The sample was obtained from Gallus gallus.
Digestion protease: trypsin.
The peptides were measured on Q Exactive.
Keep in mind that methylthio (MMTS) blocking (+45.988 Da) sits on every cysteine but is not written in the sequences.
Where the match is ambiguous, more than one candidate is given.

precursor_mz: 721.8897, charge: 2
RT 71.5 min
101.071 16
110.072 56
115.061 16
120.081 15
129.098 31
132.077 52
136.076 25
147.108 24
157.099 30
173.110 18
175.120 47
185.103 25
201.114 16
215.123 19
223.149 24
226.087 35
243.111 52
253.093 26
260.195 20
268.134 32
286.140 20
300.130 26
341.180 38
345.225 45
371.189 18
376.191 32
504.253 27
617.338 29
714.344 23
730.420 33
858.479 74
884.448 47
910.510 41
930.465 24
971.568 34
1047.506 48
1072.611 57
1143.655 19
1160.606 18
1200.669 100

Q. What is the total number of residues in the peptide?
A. Peptide length = 13 residues.

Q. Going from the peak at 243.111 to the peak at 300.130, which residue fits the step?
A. The two peaks differ by 57.019; this matches glycine (G), residue mass 57.021.

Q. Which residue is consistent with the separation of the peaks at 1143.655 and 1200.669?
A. For a gap of 57.014, the match is glycine (G), with residue mass 57.021.

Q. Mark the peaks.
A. 175.12 [y1], 376.19 [y3], 504.25 [y4], 617.34 [y5], 730.42 [y6], 858.48 [y7], 971.57 [y8], 1072.61 [y9], 1143.66 [y10], 1200.67 [y11], 243.11 [b2], 300.13 [b3], 101.07 [Imm-Q]

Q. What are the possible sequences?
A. NQGATIQLLQSNR
Conf.: 99%

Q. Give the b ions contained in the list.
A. b2 and b3.

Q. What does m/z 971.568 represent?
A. m/z 971.568, ion y8, the last 8 residues (IQLLQSNR), charge 1+.

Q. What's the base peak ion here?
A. The identity of the m/z 1200.669 peak is y11: the last 11 residues (GATIQLLQSNR), charge 1+.